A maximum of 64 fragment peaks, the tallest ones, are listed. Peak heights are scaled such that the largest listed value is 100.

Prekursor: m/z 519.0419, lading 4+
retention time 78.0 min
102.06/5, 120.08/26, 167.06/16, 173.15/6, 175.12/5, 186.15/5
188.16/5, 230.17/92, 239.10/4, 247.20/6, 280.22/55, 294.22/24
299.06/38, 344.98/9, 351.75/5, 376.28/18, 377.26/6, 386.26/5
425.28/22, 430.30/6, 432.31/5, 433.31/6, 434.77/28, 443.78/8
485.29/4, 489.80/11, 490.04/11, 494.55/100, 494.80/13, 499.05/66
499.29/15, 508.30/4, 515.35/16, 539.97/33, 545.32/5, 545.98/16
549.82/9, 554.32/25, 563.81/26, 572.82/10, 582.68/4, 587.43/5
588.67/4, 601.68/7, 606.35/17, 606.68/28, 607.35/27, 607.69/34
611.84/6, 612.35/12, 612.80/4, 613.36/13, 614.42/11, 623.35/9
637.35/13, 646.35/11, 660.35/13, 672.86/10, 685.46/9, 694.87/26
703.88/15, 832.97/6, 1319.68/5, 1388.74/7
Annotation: 376.28 y1; 351.75 y4²⁺; 425.28 y5²⁺; 489.80 y6²⁺; 554.32 y7²⁺; 611.84 y8²⁺; 587.43 b1; 294.22 b1²⁺; 612.80 b6²⁺; 515.35 y2-NH3; 614.42 y3-NH3; 685.46 y4-NH3; 545.32 y7-H2O²⁺; 646.35 y9-H3PO4²⁺; 1388.74 y10-H3PO4; 694.87 y10-H3PO4²⁺; 377.26 b3-H3PO4²⁺; 434.77 b4-H3PO4²⁺; 499.29 b5-H3PO4²⁺; 563.81 b6-H3PO4²⁺; 637.35 b7-H3PO4²⁺; 672.86 b8-H3PO4²⁺; 494.55 p-H3PO4⁴⁺; 102.06 E immonium; 120.08 F immonium; 230.17 tag ion; 494.80 p-H3PO4⁴⁺+i
Match: [TMT6plex]-K[TMT6plex]PS[Phospho]DEEFAVRK[TMT6plex] (high)
Modified residues: a TMT 6/10/11-plex tag on the N-terminus, a TMT 6/10/11-plex tag on K1, phosphorylation on S3 and a TMT 6/10/11-plex tag on K11
Chemical formula: C81[13C]12H153N19[15N]3O28P
Calculated monoisotopic mass: 2072.1276 Da
Intensity explained: 51%
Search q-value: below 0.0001
Organism: Mus musculus
Observed mass: 2072.138 Da

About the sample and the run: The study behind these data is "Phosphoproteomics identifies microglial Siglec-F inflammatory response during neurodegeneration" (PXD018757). organism=Mus musculus. Sample conditions: method: TMT labelled, phosphopeptide enrichment, LC-MS/MS. Proteins were proteolysed with trypsin. Ions fragmented via HCD.